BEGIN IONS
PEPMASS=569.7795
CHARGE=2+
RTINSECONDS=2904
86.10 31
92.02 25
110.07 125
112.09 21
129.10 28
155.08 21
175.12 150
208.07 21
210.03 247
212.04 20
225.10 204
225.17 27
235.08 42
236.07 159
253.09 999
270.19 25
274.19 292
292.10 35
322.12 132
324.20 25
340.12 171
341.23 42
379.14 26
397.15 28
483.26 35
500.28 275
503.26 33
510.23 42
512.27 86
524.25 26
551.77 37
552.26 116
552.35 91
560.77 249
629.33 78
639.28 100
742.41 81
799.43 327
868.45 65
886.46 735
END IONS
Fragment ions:
| m/z | ion |
|---|---|
| 175.12 | y1 |
| 274.19 | y2 |
| 500.28 | y4 |
| 629.33 | y5 |
| 742.41 | y6 |
| 799.43 | y7 |
| 886.46 | y8 |
| 512.27 | y9++ |
| 253.09 | b2 |
| 340.12 | b3 |
| 397.15 | b4 |
| 510.23 | b5 |
| 639.28 | b6 |
| 483.26 | y4-NH3 |
| 868.45 | y8-H2O |
| 503.26 | y9-H2O++ |
| 235.08 | b2-H2O |
| 322.12 | b3-H2O |
| 379.14 | b4-H2O |
| 225.10 | a2 |
| 560.77 | prec-H2O++ |
| 86.10 | imm. L/I |
| 110.07 | imm. H |
| 112.09 | imm. R-NH3 |
Best candidate: DHSGLEPEVR (confidence 99%)
Chemical formula: C47H75N15O18
Calculated mass: 1137.5415 Da
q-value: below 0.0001
Protein match: Nucleotide-binding protein PA4465 (PA4465, Q9HVV3)
Organism: Pseudomonas aeruginosa
Neutral mass: 1137.544 Da
Stretches of unproven order: P7-E8

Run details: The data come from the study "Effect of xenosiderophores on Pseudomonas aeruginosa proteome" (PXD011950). Sampled organism(s): Pseudomonas aeruginosa PAO1. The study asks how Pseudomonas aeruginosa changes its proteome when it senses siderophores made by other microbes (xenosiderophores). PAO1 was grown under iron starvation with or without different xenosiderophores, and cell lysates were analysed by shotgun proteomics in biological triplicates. Recorded for this sample: strain: PAO1; material: cell lysate; medium: iron-starvation medium. Digest: trypsin. Data were collected on Q Exactive.